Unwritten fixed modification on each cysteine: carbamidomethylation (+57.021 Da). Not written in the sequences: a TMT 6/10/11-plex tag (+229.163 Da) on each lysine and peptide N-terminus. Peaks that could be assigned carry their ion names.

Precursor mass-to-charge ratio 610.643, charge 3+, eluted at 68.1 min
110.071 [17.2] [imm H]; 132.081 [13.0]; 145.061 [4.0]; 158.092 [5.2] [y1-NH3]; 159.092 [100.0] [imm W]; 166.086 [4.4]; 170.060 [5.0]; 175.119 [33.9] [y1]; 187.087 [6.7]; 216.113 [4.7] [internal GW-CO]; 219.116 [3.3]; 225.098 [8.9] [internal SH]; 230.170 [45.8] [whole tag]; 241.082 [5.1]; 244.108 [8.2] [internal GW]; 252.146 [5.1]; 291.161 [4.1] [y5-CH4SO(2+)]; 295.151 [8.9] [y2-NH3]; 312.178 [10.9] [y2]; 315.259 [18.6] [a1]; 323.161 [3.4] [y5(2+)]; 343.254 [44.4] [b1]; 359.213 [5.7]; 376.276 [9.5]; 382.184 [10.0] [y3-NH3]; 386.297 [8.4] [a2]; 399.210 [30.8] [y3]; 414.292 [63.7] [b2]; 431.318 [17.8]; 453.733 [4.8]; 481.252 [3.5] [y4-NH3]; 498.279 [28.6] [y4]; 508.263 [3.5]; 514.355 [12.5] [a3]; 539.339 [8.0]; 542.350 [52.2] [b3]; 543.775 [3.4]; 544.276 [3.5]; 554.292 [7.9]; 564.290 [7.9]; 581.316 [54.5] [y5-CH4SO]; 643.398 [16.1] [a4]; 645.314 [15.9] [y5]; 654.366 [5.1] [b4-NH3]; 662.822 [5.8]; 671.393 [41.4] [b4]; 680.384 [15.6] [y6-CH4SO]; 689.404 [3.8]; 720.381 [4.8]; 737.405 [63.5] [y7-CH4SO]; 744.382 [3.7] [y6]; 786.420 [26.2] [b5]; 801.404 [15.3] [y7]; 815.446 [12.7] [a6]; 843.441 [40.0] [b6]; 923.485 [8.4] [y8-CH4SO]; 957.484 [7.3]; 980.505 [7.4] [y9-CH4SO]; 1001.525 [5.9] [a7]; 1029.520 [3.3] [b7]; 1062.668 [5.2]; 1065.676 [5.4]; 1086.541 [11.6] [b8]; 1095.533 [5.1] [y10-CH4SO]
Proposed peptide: LAQEN[Deamidated]GWGVM[Oxidation]VSHR (secure)
Modifications: deamidation on N5 and oxidation on M10; Molecular formula: C76[13C]4H125N22[15N]O24S; Calculated mass: 1828.9093 Da; Bond coverage: 13 of 13; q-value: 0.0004; Protein match: Gamma-enolase (Eno2, P17183); Species: Mus musculus; Precursor neutral mass: 1828.907 Da

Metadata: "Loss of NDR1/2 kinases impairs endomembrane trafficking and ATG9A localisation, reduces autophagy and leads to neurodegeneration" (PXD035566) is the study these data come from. Sample origin: Mus musculus. Digested with trypsin. Fragmentation was carried out by HCD, with Orbitrap Eclipse as the instrument.